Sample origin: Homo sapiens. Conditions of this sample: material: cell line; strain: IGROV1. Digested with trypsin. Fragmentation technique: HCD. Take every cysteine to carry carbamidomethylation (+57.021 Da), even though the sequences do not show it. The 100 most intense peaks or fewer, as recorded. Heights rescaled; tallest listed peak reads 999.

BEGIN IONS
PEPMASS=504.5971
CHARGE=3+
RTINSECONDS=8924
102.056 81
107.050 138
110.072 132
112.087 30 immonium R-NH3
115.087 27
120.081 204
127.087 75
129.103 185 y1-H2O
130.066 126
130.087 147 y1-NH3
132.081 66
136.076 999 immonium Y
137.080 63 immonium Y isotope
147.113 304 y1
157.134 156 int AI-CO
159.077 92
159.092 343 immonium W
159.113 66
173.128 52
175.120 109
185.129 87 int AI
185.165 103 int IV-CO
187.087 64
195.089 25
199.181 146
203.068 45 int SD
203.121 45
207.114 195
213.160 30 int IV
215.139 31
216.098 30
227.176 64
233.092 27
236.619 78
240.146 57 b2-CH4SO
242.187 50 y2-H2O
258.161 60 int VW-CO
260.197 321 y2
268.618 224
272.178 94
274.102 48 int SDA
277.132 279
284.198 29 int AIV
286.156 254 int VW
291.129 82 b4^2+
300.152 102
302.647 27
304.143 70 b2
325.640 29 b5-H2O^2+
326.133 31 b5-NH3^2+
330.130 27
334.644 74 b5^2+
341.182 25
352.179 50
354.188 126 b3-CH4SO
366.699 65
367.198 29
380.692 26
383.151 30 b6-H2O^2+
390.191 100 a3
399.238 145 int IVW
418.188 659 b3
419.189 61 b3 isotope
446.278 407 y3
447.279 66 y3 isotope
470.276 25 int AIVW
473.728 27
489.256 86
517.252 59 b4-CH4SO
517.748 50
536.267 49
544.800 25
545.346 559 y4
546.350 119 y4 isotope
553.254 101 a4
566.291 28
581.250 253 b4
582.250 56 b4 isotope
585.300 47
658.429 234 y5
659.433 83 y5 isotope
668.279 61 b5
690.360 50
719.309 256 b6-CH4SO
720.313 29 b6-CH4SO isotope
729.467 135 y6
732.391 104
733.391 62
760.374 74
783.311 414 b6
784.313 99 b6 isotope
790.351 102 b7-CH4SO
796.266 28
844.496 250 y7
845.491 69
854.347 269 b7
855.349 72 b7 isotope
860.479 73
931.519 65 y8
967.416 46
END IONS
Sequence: RM[Oxidation]NYSDAIVWLK [99%]
Monoisotopic mass: 1510.7602 Da
Error: +6.1 ppm
Explained intensity: 70%
Order taken from the database: R1-M2